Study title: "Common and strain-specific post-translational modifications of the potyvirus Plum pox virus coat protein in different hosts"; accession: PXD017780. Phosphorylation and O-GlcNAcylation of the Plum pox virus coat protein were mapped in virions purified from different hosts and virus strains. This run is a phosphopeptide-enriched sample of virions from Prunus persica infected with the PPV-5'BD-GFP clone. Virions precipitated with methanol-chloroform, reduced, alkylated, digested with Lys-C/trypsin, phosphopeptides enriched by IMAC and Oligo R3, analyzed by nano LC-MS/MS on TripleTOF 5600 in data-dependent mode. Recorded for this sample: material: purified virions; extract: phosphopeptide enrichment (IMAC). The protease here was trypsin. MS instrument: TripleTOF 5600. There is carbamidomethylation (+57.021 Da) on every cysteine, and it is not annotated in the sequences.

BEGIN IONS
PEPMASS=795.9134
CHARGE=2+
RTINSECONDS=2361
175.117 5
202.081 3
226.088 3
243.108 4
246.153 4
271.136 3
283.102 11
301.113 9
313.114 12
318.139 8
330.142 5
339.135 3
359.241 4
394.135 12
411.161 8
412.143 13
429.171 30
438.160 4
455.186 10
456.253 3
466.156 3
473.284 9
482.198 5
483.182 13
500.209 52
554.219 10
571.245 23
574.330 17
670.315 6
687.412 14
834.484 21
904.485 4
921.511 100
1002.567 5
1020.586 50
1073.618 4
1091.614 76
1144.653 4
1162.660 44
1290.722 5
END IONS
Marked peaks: 175.12 -> y1, 202.08 -> internal SN, 243.11 -> internal NQ, 246.15 -> y2, 283.10 -> b3-H2O, 301.11 -> b3, 330.14 -> internal SNQ, 359.24 -> y3, 411.16 -> b4-H2O, 412.14 -> b4-NH3, 429.17 -> b4, 456.25 -> y4-NH3, 473.28 -> y4, 482.20 -> b5-H2O, 483.18 -> b5-NH3, 500.21 -> b5, 554.22 -> b6-NH3, 571.25 -> b6, 574.33 -> y5, 670.32 -> b7, 687.41 -> y6, 834.48 -> y7, 904.49 -> y8-NH3, 921.51 -> y8, 1002.57 -> y9-H2O, 1020.59 -> y9, 1073.62 -> y10-H2O, 1091.61 -> y10, 1144.65 -> y11-H2O, 1162.66 -> y11, 1290.72 -> y12
First choice: (ac)-GSNQAAVSFLTNLAR
Confidence: 0.99
Could also be: none found
Modified residues: acetylation on the N-terminus | Chemical formula: C68H111N21O23 | Calculated monoisotopic mass: 1589.8162 Da | Precursor mass error: -2.5 ppm | Matched intensity: 91% | Bond coverage: 12 of 14 | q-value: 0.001